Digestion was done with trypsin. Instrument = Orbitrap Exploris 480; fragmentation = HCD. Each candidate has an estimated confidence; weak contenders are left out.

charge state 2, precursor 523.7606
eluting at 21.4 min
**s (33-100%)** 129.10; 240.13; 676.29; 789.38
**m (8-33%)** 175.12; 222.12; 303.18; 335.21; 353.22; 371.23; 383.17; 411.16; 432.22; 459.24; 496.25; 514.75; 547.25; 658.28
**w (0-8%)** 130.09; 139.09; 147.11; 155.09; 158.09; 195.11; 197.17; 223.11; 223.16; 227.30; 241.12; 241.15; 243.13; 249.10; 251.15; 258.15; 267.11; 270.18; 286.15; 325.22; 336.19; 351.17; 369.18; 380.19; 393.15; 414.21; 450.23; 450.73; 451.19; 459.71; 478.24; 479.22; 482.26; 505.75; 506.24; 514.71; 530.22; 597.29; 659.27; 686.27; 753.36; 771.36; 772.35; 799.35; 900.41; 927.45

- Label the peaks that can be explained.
  158.09	y1-NH3+
175.12	y1+
240.13	b2-H2O+
241.12	b2-NH3+
243.13	internal LE
258.15	b2+
286.15	y2-NH3+
303.18	y2+
353.22	b3-H2O+
371.23	b3+
414.21	y3-H2O+
432.22	y3+
450.23	y7-H2O++
450.73	y7-NH3++
459.24	y7++
482.26	b4-H2O+
514.75	prec-H2O++
530.22	y4-NH3+
547.25	y4+
597.29	b5-H2O+
658.28	y5-H2O+
659.27	y5-NH3+
676.29	y5+
771.36	y6-H2O+
772.35	y6-NH3+
789.38	y6+

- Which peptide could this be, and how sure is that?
  EKLEDEQR
Conf.: 99%

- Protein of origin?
  Uncharacterized protein (MGO3.1, Q9LVH1), residues 232 to 239; it is shared, with other genes numbering 1.

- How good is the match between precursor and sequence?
  Calculated m/z 523.7593 implies an error of +2.5 ppm.